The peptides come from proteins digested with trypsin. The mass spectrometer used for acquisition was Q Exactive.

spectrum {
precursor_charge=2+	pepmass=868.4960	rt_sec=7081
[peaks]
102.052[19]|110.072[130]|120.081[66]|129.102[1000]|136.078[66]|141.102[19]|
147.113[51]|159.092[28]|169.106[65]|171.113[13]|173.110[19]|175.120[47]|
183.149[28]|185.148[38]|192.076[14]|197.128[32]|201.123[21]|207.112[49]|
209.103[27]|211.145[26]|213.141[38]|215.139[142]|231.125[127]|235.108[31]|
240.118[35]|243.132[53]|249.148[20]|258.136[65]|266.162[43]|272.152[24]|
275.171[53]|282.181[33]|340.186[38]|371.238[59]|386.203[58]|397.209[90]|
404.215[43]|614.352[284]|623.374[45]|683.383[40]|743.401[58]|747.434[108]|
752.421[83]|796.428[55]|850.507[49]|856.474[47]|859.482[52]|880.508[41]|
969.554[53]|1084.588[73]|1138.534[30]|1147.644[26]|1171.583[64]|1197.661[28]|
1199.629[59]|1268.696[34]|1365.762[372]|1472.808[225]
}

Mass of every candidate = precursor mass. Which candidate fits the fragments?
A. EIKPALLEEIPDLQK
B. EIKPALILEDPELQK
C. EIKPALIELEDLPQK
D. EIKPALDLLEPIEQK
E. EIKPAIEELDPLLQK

D, that is, EIKPALDLLEPIEQK. Matching the b and y ions to the spectrum gives 9 for A, 10 for B, 9 for C, 15 for D and 9 for E.

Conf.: 0.99
Explained peaks: 129.102 (y1-H2O), 147.113 (y1), 215.139 (a2), 243.132 (b2), 275.171 (y2), 282.181 (PAL internal), 340.186 (LEP internal), 386.203 (y3-H2O), 397.209 (PALD internal), 404.215 (y3), 614.352 (y5), 623.374 (PALDLL internal), 683.383 (y12++), 743.401 (y6), 747.434 (y13++), 856.474 (y7), 859.482 (precursor-H2O++), 880.508 (b8), 969.554 (y8), 1084.588 (y9), 1197.661 (y10), 1268.696 (y11), 1365.762 (y12)